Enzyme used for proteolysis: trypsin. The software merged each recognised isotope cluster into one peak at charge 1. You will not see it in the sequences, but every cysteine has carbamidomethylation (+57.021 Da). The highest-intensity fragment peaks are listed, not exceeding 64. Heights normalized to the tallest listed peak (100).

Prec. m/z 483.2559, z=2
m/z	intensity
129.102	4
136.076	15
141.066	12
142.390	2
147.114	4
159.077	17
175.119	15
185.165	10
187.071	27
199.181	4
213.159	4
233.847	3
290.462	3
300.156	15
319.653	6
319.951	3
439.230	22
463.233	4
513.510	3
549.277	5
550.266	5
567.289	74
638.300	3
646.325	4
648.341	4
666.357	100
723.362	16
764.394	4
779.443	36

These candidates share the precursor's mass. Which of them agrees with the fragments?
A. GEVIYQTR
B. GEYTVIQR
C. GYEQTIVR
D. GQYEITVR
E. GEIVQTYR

Answer: E (GEIVQTYR). b and y ions matched: 4 for A, 3 for B, 1 for C, 1 for D and 7 for E.

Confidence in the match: confident
Fragment ions:
y1: 175.119
y3: 439.230
y4: 567.289
y5: 666.357
y6: 779.443
b2: 187.071
b3: 300.156
y4-18: 549.277
y4-17: 550.266
y5-18: 648.341
a2: 159.077
IV-28 internal: 185.165
IV internal: 213.159
imm Y: 136.076